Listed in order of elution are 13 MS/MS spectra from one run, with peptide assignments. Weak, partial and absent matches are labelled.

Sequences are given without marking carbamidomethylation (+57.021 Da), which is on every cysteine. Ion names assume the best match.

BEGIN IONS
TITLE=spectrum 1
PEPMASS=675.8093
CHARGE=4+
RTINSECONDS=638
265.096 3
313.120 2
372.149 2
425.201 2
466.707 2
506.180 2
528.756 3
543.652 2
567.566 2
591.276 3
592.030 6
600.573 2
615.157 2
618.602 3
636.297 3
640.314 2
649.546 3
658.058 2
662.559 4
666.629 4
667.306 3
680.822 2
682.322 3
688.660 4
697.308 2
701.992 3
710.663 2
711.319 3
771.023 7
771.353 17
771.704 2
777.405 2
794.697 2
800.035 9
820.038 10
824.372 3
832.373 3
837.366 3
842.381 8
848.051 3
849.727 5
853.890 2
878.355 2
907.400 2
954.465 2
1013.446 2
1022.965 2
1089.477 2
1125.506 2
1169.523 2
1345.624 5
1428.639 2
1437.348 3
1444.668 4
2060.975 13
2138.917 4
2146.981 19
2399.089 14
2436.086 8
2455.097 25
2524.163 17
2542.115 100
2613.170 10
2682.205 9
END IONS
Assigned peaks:
| m/z | ion |
|---|---|
| 372.149 | b5-H2O |
| 771.023 | y23+++ |
| 771.353 | y23+++ 13C |
| 777.405 | y7-NH3 |
| 800.035 | y24+++ |
| 848.051 | y26+++ |
| 1169.523 | b13 |
| 1444.668 | y14 |
| 2060.975 | y21 |
| 2455.097 | y25 |
| 2542.115 | y26 |
| 2613.170 | y27 |
Interpretation: SASGSYSGSRTGASSNTSSSSRAYAASR
Conf.: 0.70

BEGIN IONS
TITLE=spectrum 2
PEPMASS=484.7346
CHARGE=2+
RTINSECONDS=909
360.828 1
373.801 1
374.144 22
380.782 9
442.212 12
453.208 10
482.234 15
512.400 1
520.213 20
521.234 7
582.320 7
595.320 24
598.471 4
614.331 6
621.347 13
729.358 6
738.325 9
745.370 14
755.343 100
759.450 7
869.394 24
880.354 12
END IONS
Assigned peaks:
| m/z | ion |
|---|---|
| 374.144 | b3 |
| 482.234 | y4 |
| 595.320 | y5 |
| 738.325 | y6-NH3 |
| 755.343 | y6 |
| 869.394 | y7 |
Interpretation: VNCLYGSR
Conf.: 0.90
Share of listed intensity explained: 60% | Protein match: Putative keratin-associated protein (A0A8K1W198) | Position in protein: 612-619 | Residues the ladder does not order: Y5-R8

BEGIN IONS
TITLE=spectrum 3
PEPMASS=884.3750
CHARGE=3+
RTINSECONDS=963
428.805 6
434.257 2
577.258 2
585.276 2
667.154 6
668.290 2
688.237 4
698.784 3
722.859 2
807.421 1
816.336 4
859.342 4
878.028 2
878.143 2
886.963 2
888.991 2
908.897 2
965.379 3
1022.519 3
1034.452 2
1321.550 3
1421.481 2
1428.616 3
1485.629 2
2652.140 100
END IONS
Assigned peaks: nothing assigned
Interpretation: no confident match

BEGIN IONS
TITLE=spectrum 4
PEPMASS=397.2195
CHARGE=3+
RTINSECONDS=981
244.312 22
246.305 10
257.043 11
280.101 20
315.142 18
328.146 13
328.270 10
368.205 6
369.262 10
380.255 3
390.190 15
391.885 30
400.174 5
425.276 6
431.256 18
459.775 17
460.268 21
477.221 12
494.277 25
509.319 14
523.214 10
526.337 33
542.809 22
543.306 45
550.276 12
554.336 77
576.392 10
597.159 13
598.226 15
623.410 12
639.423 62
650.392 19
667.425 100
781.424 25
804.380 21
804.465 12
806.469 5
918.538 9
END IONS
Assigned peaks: nothing assigned
Interpretation: unidentified

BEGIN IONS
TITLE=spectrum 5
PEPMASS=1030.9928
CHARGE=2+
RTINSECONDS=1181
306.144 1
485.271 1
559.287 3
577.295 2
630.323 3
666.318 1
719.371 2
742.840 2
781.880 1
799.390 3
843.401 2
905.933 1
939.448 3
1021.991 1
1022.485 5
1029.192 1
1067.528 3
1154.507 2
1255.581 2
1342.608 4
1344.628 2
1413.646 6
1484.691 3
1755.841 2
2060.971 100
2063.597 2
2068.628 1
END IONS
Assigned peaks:
| m/z | ion |
|---|---|
| 306.144 | b3 |
| 559.287 | b6-H2O |
| 577.295 | b6 |
| 630.323 | b7-H2O |
| 719.371 | b8 |
| 742.840 | y16++ |
| 799.390 | y17++ |
| 939.448 | y9 |
| 1021.991 | prec-H2O++ |
| 1022.485 | prec-NH3++ |
| 1255.581 | y13 |
| 1342.608 | y14 |
| 1413.646 | y15 |
| 1484.691 | y16 |
| 1755.841 | y19 |
| 2060.971 | prec |
Interpretation: AYAASLAASTSGASSSSRSNSK
Conf.: 0.90
Share of listed intensity explained: 89% | Protein match: Fibroin 2A (A0A8K1SRZ6) | Position in protein: 884-905 | Residues the ladder does not order: A1-A3, A4-S5, T10-A13, S14-K22

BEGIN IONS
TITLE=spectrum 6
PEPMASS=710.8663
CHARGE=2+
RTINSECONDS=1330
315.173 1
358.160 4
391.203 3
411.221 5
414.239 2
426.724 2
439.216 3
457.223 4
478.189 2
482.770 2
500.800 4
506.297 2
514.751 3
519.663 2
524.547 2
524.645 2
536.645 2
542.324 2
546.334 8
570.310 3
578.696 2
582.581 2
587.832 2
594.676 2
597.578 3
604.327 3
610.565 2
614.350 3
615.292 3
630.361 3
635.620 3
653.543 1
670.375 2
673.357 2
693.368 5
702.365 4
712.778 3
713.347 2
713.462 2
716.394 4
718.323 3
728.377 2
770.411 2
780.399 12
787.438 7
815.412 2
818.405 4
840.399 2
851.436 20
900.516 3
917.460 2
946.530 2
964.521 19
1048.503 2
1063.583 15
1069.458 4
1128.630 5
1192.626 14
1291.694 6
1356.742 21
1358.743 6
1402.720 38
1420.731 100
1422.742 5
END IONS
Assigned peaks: nothing assigned
Interpretation: unassigned

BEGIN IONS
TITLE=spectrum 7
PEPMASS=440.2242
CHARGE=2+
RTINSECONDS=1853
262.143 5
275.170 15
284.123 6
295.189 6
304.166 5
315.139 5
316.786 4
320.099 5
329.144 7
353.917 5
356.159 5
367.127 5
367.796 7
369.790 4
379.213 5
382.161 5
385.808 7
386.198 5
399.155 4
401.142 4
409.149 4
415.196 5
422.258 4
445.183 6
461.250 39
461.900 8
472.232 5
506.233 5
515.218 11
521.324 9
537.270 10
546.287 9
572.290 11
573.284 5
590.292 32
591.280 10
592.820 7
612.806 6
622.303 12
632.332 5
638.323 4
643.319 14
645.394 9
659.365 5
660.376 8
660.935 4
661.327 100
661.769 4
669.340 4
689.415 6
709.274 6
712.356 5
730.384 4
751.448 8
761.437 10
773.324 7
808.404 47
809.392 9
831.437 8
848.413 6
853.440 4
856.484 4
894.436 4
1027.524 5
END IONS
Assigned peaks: nothing assigned
Interpretation: unidentified

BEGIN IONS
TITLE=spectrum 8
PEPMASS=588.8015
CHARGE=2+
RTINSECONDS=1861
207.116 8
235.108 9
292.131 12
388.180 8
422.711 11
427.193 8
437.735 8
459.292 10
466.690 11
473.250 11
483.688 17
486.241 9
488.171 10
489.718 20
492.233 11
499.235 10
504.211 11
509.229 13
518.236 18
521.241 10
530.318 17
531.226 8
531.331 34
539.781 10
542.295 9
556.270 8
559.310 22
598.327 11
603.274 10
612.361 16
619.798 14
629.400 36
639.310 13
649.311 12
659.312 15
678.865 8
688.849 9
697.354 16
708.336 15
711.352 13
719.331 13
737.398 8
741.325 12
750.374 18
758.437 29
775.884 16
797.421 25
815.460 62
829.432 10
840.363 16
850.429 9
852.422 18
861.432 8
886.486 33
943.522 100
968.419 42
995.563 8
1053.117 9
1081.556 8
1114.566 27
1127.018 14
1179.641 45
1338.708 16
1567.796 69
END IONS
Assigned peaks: nothing assigned
Interpretation: none found

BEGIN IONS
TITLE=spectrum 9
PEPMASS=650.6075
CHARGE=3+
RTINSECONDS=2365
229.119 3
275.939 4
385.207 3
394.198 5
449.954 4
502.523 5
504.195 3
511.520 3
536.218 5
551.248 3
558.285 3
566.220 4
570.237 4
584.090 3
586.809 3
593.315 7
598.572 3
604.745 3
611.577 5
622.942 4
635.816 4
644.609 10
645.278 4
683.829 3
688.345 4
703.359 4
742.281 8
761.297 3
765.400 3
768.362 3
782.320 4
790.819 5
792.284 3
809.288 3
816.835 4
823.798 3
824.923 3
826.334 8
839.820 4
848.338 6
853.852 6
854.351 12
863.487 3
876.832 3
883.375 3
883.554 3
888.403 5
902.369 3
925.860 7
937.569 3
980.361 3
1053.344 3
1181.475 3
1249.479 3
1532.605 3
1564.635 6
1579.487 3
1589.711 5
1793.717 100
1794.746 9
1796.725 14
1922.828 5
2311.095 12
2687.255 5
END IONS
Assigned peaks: nothing assigned
Interpretation: unidentified

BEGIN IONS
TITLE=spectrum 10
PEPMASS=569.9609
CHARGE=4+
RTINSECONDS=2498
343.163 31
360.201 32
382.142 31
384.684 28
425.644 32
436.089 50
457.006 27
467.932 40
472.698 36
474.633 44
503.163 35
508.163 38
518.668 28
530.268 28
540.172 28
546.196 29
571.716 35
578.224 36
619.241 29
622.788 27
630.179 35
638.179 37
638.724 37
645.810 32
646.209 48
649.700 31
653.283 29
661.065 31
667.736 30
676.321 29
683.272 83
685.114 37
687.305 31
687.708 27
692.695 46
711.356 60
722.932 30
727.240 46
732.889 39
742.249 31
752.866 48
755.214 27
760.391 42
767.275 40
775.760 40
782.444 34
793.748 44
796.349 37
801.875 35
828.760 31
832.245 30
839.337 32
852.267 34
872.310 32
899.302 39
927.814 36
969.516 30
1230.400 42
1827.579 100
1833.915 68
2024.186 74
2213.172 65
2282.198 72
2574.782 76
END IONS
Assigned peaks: nothing assigned
Interpretation: no confident match

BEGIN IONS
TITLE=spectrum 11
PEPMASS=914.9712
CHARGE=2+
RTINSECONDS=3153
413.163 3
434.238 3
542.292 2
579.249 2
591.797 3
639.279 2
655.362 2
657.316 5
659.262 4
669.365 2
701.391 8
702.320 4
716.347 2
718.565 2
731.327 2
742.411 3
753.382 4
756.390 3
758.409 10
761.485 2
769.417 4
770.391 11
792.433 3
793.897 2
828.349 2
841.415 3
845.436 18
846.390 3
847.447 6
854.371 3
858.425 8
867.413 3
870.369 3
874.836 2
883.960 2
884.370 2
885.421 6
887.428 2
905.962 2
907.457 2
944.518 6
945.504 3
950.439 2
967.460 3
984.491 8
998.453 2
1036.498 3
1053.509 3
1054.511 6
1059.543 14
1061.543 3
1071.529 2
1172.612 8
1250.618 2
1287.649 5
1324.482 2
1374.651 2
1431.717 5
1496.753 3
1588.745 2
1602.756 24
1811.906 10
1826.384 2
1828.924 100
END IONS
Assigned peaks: nothing assigned
Interpretation: unidentified

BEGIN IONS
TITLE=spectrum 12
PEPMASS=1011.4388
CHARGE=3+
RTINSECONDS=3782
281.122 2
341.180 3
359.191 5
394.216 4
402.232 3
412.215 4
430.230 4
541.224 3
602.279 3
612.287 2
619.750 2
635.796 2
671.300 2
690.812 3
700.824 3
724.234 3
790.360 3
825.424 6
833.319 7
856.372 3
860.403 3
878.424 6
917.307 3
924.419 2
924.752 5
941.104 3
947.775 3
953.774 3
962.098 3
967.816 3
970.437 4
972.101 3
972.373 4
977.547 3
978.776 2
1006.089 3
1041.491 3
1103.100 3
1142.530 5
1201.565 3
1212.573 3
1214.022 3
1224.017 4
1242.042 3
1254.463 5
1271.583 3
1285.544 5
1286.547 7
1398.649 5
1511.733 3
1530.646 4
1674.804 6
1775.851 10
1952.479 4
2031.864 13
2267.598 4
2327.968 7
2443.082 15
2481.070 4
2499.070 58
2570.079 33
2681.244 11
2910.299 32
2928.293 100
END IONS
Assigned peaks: nothing assigned
Interpretation: no confident match

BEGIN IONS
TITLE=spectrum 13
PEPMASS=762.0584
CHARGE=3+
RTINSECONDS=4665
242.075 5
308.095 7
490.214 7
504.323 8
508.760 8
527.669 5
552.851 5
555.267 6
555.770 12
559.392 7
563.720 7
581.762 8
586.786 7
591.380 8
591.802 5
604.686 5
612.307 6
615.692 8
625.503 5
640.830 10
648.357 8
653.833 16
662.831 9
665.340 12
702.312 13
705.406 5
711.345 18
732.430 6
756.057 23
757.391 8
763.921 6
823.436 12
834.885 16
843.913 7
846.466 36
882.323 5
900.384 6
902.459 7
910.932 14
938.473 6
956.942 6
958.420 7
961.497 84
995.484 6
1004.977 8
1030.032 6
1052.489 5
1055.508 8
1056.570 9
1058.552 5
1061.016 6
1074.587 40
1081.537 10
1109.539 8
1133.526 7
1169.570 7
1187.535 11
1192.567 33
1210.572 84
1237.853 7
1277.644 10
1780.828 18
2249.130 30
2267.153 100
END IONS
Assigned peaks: nothing assigned
Interpretation: no confident match

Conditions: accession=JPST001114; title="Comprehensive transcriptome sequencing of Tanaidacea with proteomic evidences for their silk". The biological source of the sample is Zeuxo ezoensis. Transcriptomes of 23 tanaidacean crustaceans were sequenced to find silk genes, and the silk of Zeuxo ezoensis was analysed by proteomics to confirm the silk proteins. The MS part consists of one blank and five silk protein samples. Proteolysis: trypsin. Instrument: timsTOF Pro.